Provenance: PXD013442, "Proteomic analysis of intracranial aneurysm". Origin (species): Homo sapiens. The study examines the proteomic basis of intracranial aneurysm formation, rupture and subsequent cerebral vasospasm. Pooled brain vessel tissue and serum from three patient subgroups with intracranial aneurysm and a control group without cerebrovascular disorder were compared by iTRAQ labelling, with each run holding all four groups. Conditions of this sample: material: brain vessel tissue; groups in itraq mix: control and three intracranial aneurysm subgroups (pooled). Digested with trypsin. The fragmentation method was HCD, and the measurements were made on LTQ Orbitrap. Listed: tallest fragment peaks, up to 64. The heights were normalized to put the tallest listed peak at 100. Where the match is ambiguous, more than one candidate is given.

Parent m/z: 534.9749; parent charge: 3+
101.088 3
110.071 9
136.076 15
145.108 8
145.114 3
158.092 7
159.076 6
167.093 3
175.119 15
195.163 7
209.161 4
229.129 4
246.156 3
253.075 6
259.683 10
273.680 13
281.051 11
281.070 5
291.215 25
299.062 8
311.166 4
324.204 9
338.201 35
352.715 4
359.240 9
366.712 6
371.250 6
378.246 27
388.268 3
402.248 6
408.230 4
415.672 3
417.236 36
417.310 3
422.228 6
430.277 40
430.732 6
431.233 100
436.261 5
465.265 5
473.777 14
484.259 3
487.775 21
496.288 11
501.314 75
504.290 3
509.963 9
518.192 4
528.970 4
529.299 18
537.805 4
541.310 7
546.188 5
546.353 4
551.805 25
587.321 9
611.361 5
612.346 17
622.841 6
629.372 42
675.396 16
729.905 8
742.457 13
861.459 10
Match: [+144.1021]-K[+144.1021]EEE[+57.0215]LQAALAR
Reliability: 75%
Observed mass: 1601.903 Da
Fragment ions:
- whole tag, 145.108
- y1-NH3, 158.092
- y1, 175.119
- y2-NH3, 229.129
- y2, 246.156
- b2++, 273.680
- b3++, 338.201
- y3, 359.240
- b1, 417.310
- b4-H2O++, 422.228
- y4, 430.277
- b4++, 431.233
- b5++, 487.775
- y5, 501.314
- p-H2O+++, 528.970
- p-NH3+++, 529.299
- b2, 546.353
- b6++, 551.805
- b7++, 587.321
- y6-NH3, 612.346
- b8++, 622.841
- y6, 629.372
- b3, 675.396
- y7, 742.457
- b4, 861.459